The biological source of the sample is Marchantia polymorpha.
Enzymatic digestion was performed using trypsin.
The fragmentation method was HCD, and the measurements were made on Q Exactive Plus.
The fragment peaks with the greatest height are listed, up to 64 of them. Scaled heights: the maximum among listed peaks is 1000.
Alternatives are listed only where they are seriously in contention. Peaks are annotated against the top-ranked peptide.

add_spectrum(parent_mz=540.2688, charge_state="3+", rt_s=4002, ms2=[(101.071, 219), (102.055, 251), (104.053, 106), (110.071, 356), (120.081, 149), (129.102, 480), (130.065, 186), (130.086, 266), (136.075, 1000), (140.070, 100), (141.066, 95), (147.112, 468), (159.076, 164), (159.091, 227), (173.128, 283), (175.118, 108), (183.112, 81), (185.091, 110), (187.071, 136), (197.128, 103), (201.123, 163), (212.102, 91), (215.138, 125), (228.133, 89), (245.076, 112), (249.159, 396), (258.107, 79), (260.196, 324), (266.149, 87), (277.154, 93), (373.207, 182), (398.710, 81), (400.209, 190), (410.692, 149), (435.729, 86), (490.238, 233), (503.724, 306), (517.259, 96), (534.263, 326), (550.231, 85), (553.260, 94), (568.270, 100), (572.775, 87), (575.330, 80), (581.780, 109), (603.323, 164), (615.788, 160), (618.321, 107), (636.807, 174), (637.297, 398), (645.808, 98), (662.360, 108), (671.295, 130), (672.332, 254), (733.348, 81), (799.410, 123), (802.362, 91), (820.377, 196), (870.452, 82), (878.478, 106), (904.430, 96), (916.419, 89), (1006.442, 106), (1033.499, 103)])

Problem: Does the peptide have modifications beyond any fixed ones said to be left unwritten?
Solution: Yes, specifically carbamidomethylation on C9.

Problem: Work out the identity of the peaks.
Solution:
* 147.112 = y1
* 260.196 = y2
* 799.410 = y6
* 400.209 = y6²⁺
* 870.452 = y7
* 435.729 = y7²⁺
* 517.259 = y8²⁺
* 581.780 = y9²⁺
* 645.808 = y10²⁺
* 820.377 = b7
* 129.102 = y1-H2O
* 130.086 = y1-NH3
* 572.775 = y9-H2O²⁺
* 636.807 = y10-H2O²⁺
* 637.297 = y10-NH3²⁺
* 212.102 = b2-H2O
* 568.270 = b5-H2O
* 550.231 = b9-H2O²⁺
* 671.295 = b11-H2O²⁺
* 101.071 = a1
* 534.263 = precursor-H2O³⁺
* 173.128 = TV-CO internal
* 183.112 = TV-H2O internal
* 201.123 = TV internal
* 228.133 = VQ internal
* 258.107 = QE internal
* 102.055 = imm. E
* 110.071 = imm. H
* 136.075 = imm. Y

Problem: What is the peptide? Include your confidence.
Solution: QTVQEYAHC[Carbamidomethyl]LELK [0.99]

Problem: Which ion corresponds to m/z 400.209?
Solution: The peak at m/z 400.209 is assigned to y6²⁺, which represents the last 6 residues (HCLELK), charge 2+.

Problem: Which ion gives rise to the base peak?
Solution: At m/z 136.075: imm. Y, corresponding to the immonium ion of tyrosine.

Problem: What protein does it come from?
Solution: starch synthase (Mp_1g14910, A0AAF6AQA3), residues 364 to 376 (other genes whose proteins hold it: 1).

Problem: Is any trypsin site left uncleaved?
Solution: There are none.